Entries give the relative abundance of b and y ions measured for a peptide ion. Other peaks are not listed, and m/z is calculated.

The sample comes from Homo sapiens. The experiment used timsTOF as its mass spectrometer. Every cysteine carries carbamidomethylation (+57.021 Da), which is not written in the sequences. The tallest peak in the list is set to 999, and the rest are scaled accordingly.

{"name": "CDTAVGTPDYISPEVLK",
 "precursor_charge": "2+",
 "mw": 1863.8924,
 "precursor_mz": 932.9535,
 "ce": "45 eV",
 "mz": [359.265, 377.113, 448.150, 547.218, 585.361, 604.240, 672.393, 705.287, 948.540, 1160.620, 1193.514, 1318.689],
 "intensity": [307, 999, 438, 431, 679, 183, 294, 438, 353, 438, 372, 144],
 "ann": ["y3", "b3", "b4", "b5", "y5", "b6", "y6", "b7", "y8", "y10", "b11", "y12"]}

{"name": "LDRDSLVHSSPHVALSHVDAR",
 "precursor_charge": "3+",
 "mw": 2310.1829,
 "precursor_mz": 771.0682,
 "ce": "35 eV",
 "mz": [361.183, 552.799, 601.325, 684.342, 756.887, 799.431, 868.464, 1033.524],
 "intensity": [491, 999, 594, 766, 853, 723, 551, 353],
 "ann": ["y3", "y10^2+", "y11^2+", "y6", "y14^2+", "b7", "y8", "b19^2+"]}

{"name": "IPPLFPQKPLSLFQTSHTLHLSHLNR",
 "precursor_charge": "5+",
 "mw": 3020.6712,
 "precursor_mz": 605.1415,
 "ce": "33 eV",
 "mz": [308.197, 313.672, 370.214, 402.246, 539.305, 545.809, 568.349, 614.339, 626.337, 657.855, 708.379, 739.421, 772.408, 876.480, 902.484, 946.000, 989.564, 1002.542, 1051.069, 1073.607, 1090.612, 1415.750],
 "intensity": [439, 999, 646, 680, 431, 947, 396, 732, 388, 336, 766, 362, 362, 353, 672, 353, 586, 689, 577, 370, 86, 172],
 "ann": ["b3", "y5^2+", "y6^2+", "y3", "y4", "y9^2+", "b5", "y10^2+", "y5", "y11^2+", "y12^2+", "y6", "y13^2+", "y7", "y15^2+", "y16^2+", "y8", "y17^2+", "y18^2+", "b19^2+", "y9", "y12"]}